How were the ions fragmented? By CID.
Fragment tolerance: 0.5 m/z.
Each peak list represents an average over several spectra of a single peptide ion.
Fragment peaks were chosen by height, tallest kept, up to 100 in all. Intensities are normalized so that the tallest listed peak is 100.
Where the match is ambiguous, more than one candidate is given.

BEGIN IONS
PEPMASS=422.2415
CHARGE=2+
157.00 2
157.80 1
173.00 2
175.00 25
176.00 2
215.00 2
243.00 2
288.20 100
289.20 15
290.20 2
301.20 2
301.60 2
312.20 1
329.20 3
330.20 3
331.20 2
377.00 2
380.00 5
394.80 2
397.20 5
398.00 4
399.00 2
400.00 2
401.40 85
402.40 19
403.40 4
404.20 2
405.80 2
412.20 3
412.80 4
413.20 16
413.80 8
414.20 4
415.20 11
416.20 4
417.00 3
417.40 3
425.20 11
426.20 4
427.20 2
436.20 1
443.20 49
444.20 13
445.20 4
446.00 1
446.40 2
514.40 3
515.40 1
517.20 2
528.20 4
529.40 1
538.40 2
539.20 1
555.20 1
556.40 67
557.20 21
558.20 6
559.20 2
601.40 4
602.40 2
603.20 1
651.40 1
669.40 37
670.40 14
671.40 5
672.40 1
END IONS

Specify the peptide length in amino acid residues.
The peptide has 7 residues.

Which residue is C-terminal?
Arginine, R.

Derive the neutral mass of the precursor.
It comes to 842.468 Da, via (m/z − 1.00728) × 2.

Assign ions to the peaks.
{"y1": 175.00, "y2": 288.20, "y5++": 301.20, "b3": 330.20, "y3": 401.40, "y3 isotope": 402.40, "precursor-H2O++": 413.20, "a4": 415.20, "b4-H2O": 425.20, "b4": 443.20, "b4 isotope": 444.20, "y4": 514.40, "y4 isotope": 515.40, "b5": 556.40, "y5": 601.40, "y5 isotope": 602.40, "b6": 669.40, "b6 isotope": 670.40}

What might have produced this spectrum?
Q[Gln->pyro-Glu]MSLLLR
ID confidence: 95%

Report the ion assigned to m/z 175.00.
m/z 175.00 is assigned as y1, that is, the last residue (R), charge 1+.

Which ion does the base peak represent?
Ion: y2. m/z: 288.20. Corresponds to the last 2 residues (LR), charge 1+.

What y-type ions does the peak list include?
y1, y2, y3, y4 and y5.

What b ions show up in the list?
b3, b4, b5 and b6.